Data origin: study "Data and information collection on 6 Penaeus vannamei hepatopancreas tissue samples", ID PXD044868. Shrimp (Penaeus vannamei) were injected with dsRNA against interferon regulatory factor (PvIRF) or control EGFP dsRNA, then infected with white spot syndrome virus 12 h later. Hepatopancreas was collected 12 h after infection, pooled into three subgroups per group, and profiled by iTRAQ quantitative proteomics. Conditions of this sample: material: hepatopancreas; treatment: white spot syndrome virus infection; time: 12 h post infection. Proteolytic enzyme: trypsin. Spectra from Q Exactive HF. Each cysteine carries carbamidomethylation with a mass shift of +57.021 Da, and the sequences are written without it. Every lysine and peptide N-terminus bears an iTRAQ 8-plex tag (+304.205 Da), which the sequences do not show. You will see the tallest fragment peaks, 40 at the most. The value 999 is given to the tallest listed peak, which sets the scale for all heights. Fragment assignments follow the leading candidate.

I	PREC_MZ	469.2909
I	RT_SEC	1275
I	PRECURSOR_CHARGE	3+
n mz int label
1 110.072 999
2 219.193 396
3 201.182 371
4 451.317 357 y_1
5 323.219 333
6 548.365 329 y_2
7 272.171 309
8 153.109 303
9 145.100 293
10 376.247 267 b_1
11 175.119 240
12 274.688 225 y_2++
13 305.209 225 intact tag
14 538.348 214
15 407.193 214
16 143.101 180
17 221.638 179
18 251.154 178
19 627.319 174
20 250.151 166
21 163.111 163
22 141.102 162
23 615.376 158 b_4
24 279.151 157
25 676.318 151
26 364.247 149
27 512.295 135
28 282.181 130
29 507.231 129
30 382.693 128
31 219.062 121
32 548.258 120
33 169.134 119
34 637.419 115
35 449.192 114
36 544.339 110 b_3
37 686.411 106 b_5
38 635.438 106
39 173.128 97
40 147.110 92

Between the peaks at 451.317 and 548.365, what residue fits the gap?
The gap equals 97.048 and corresponds to proline (P), which has a residue mass of 97.053.

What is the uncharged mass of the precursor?
1404.851 Da, from (m/z − 1.00728) × 3.

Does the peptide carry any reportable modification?
No, there is none to report.

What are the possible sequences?
APAAAATPK
Posterior probability: 0.99

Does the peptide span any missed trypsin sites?
None present.

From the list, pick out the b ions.
b1, b3, b4 and b5.

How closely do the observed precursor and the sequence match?
The mass error is -2.9 ppm, as the calculated m/z is 469.2923.